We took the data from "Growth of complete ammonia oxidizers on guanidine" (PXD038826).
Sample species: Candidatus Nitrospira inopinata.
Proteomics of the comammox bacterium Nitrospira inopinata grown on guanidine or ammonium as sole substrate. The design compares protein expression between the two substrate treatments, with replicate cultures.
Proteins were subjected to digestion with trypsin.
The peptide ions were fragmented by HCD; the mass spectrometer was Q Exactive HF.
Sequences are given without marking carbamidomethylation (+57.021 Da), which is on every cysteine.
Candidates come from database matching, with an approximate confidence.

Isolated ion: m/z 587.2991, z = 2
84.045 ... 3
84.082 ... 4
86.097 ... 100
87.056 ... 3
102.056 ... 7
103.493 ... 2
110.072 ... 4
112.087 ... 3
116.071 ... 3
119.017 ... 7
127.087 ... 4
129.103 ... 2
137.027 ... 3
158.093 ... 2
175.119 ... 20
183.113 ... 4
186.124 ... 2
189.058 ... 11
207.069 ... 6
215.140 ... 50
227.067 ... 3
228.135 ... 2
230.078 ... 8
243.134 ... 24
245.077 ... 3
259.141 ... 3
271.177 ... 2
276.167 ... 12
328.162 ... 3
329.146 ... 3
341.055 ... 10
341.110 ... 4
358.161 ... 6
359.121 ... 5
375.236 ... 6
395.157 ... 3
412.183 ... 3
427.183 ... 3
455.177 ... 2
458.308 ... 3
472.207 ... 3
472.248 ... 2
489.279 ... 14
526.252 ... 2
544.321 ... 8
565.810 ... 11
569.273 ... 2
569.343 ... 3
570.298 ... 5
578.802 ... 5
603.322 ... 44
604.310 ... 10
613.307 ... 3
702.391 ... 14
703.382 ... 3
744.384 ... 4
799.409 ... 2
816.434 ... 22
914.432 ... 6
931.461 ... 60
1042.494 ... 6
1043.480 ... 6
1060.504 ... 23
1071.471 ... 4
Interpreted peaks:
* 175.119 = y1
* 276.167 = y2
* 375.236 = y3
* 489.279 = y4
* 603.322 = y5
* 702.391 = y6
* 816.434 = y7
* 931.461 = y8
* 1060.504 = y9
* 243.134 = b2
* 358.161 = b3
* 472.207 = b4
* 158.093 = y1-NH3
* 259.141 = y2-NH3
* 472.248 = y4-NH3
* 799.409 = y7-NH3
* 914.432 = y8-NH3
* 1042.494 = y9-H2O
* 1043.480 = y9-NH3
* 455.177 = b4-NH3
* 215.140 = a2
* 227.067 = int. ED-H2O
* 230.078 = int. DN
* 245.077 = int. ED
* 328.162 = int. NVN
* 329.146 = int. DNV
* 341.110 = int. EDN-H2O
* 359.121 = int. EDN
* 84.045 = imm. E-H2O
* 86.097 = imm. L/I
* 87.056 = imm. N
* 102.056 = imm. E
* 112.087 = imm. R-NH3
Best match: IEDNVNNVTR - 0.99
Calculated monoisotopic mass: 1172.5786 Da
Matched intensity: 77%
Bonds covered: 9 of 9
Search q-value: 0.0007
From protein: Bifunctional chorismate mutase/prephenate dehydratase (pheA, A0A0S4KV36)
Taxon: Candidatus Nitrospira
Neutral mass: 1172.584 Da